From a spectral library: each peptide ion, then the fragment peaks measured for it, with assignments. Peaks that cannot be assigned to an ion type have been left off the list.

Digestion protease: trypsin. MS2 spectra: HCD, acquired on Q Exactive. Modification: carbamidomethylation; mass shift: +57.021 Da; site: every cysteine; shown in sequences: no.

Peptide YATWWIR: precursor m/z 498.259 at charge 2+
• 207.113	89 (a2)
• 235.108	24 (b2)
• 260.139	18 (internal TW-CO)
• 270.123	4 (internal TW-H2O)
• 271.177	16 (y2-NH3)
• 272.176	19 (internal WI-CO)
• 288.135	25 (internal TW)
• 288.202	33 (y2)
• 300.171	4 (internal WI)
• 373.168	6 (internal WW)
• 457.257	20 (y3-NH3)
• 474.282	90 (y3)
• 660.363	52 (y4)
• 761.411	100 (y5)
• 814.431	20 (y6-H2O)
• 832.450	50 (y6)
Match confidence: 99%